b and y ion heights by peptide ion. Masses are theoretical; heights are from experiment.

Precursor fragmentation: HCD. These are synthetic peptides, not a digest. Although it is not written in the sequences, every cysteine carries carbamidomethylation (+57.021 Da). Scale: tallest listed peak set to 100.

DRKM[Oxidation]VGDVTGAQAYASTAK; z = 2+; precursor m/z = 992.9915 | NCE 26
218.1499 (Intensität 14) [y2]
272.1353 (Intensität 10) [b2]
319.1976 (Intensität 16) [y3]
406.2296 (Intensität 34) [y4]
477.2667 (Intensität 36) [y5]
640.3301 (Intensität 23) [y6]
673.3301 (Intensität 19) [b13++]
711.3672 (Intensität 12) [y7]
754.8618 (Intensität 17) [b14++]
790.3803 (Intensität 16) [b15++]
818.3825 (Intensität 60) [b7]
884.4202 (Intensität 12) [b17++]
917.4509 (Intensität 11) [b8]
919.9387 (Intensität 55) [b18++]
935.4780 (Intensität 100) [y18++]
967.4843 (Intensität 10) [y10]
1068.5320 (Intensität 11) [y11]
1167.6005 (Intensität 62) [y12]
1345.6528 (Intensität 14) [b13]

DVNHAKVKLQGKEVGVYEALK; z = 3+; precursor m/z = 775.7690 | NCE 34
147.1128 (Intensität 100) [y1]
215.1026 (Intensität 21) [b2]
260.1969 (Intensität 41) [y2]
331.2340 (Intensität 19) [y3]
460.2766 (Intensität 11) [y4]
466.2045 (Intensität 29) [b4]
537.2416 (Intensität 33) [b5]
623.3399 (Intensität 16) [y5]
665.3365 (Intensität 15) [b6]
724.4044 (Intensität 12) [b13++]
764.4050 (Intensität 17) [b7]
779.4298 (Intensität 33) [y7]
851.9836 (Intensität 16) [b16++]
878.4982 (Intensität 15) [y8]
933.5153 (Intensität 13) [b17++]
1007.5408 (Intensität 17) [y9]

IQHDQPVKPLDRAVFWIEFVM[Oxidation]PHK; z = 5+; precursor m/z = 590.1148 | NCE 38
147.1128 (Intensität 15) [y1]
191.1159 (Intensität 4) [y3++]
242.1499 (Intensität 18) [b2]
284.1717 (Intensität 44) [y2]
311.6508 (Intensität 4) [b5++]
314.1678 (Intensität 4) [y5++]
360.1772 (Intensität 6) [b6++]
379.2088 (Intensität 18) [b3]
381.2245 (Intensität 100) [y3]
387.7020 (Intensität 9) [y6++]
494.2358 (Intensität 20) [b4]
528.2599 (Intensität 22) [y4]
533.2985 (Intensität 7) [b14+++]
582.3213 (Intensität 21) [b15+++]
622.2944 (Intensität 39) [b5]
627.3283 (Intensität 27) [y5]
644.3477 (Intensität 8) [b16+++]
749.9099 (Intensität 5) [b13++]
774.3967 (Intensität 26) [y6]
799.4441 (Intensität 34) [b14++]
818.4155 (Intensität 16) [b7]
872.9783 (Intensität 39) [b15++]
888.4650 (Intensität 4) [b22+++]
902.4722 (Intensität 8) [y22+++]
903.4393 (Intensität 25) [y7]
946.5105 (Intensität 7) [b8]
966.0179 (Intensität 17) [b16++]
1016.5234 (Intensität 5) [y8]
1022.5600 (Intensität 5) [b17++]
1087.0813 (Intensität 6) [b18++]

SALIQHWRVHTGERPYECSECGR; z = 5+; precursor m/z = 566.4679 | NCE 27
159.0764 (Intensität 100) [b2]
175.1190 (Intensität 6) [y1]
196.5892 (Intensität 6) [y3++]
232.1404 (Intensität 15) [y2]
272.1605 (Intensität 27) [b3]
392.1711 (Intensität 94) [y3]
521.2137 (Intensität 36) [y4]
608.2457 (Intensität 44) [y5]
687.6853 (Intensität 51) [b17+++]
726.9901 (Intensität 25) [y17+++]
741.0289 (Intensität 39) [b18+++]
750.3037 (Intensität 26) [y12++]
770.0395 (Intensität 22) [b19+++]
772.6763 (Intensität 73) [y18+++]
800.8276 (Intensität 24) [y13++]
813.0537 (Intensität 18) [b20+++]
815.3625 (Intensität 84) [y19+++]
853.0573 (Intensität 14) [y20+++]

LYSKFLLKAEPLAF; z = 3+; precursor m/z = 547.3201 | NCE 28
166.0863 (Intensität 100) [y1]
237.1234 (Intensität 30) [y2]
277.1547 (Intensität 10) [b2]
364.1867 (Intensität 2) [b3]
447.2602 (Intensität 2) [y4]
492.2816 (Intensität 2) [b4]
497.3102 (Intensität 1) [b8++]
597.3501 (Intensität 2) [b10++]
639.3501 (Intensität 2) [b5]
645.8765 (Intensität 2) [b11++]
682.4028 (Intensität 5) [y12++]
702.4185 (Intensität 2) [b12++]
737.9371 (Intensität 1) [b13++]
752.4341 (Intensität 3) [b6]
865.5182 (Intensität 3) [b7]
1064.6503 (Intensität 1) [b9]
1193.6929 (Intensität 1) [b10]
1363.7983 (Intensität 1) [y12]